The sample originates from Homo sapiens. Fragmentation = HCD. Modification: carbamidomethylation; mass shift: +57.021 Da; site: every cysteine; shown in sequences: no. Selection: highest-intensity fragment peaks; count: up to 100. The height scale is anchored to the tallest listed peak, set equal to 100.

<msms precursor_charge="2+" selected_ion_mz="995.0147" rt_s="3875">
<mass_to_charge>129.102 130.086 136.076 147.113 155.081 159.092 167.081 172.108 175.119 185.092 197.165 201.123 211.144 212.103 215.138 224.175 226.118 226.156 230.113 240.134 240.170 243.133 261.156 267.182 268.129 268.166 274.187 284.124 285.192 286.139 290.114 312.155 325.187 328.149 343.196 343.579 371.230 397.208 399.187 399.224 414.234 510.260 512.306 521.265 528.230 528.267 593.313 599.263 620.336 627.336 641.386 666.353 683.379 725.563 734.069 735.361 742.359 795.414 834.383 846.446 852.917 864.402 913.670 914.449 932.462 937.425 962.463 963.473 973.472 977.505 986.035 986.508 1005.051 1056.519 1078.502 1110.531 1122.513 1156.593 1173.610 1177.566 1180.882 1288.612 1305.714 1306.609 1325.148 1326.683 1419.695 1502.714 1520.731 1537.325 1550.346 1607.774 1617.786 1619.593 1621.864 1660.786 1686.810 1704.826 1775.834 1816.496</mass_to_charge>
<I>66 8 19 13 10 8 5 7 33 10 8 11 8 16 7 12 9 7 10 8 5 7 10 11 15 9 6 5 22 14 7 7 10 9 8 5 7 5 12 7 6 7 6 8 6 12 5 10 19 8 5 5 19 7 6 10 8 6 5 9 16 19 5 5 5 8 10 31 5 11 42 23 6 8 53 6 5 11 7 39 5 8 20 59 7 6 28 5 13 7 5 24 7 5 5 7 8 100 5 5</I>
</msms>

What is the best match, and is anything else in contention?
1) (+43.01)-KIPSTLEVDVEDVTASSR: confident, 99%

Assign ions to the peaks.
y16 at 1704.826, y12 at 1306.609, y10 at 1078.502, y11 at 1177.566, y1 at 175.119, y9 at 963.473, y13 at 1419.695, y15 at 1607.774, b2 at 285.192, y6 at 620.336, y8 at 864.402, y16 2+ at 852.917, PST-H2O internal at 268.129, PST internal at 286.139, y14 at 1520.731, PSTLE internal at 528.267, b2-H2O at 267.182, VT internal at 201.123, y7 at 735.361, PS internal at 185.092, b2-NH3 at 268.166, IP internal at 211.144, y12-H2O at 1288.612, y16-H2O at 1686.810, y5 at 521.265, PSTLEV internal at 627.336, IPST internal at 399.224, b1 at 172.108, TL internal at 215.138, LE internal at 243.133, b7-NH3 at 795.414, PS-H2O internal at 167.081